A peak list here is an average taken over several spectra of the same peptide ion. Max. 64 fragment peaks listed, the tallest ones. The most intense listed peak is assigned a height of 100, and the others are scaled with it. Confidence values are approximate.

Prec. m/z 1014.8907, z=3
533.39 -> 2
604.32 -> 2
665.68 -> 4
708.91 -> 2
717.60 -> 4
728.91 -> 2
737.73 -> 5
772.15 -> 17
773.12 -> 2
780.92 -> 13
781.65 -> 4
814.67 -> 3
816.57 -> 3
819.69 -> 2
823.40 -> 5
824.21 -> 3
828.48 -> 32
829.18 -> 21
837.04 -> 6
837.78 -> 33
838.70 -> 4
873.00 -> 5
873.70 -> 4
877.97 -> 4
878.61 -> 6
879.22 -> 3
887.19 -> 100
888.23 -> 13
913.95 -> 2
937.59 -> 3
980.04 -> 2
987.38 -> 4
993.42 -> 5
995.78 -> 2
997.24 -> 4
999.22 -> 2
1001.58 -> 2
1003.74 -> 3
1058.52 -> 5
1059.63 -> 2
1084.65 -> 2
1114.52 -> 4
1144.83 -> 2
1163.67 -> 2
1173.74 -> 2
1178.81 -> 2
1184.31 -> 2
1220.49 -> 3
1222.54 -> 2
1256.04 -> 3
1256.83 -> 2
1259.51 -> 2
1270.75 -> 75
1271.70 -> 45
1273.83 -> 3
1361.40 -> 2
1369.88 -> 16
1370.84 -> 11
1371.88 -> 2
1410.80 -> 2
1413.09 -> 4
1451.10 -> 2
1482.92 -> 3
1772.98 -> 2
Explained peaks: 604.32 (y6), 717.60 (y7), 816.57 (y8), 1058.52 (y10), 1173.74 (y11), 1270.75 (y12), 1369.88 (y13), 1482.92 (y14), 937.59 (b3), 708.91 (b7^2), 780.92 (b9^2), 837.78 (b10^2), 1772.98 (b11), 887.19 (b11^2), 993.42 (b13^2), 1163.67 (b16^2), 1220.49 (b17^2), 1256.04 (b18^2), 772.15 (b9-18^2), 828.48 (b10-18^2), 1059.63 (y10 iso1), 1271.70 (y12 iso1)
Rank 1: (+304.21)-AK(+304.21)EFMNSGSLVPDEIVIAMVAGR 99%
Chemical formula: C120[13C]14H224N34[15N]2O39S2 | Explained intensity: 70% | Protein's organism: Arabidopsis thaliana

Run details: Source organism: Arabidopsis thaliana. Fragmentation = CID. Fragment masses are of low resolution, good to about 0.5 m/z.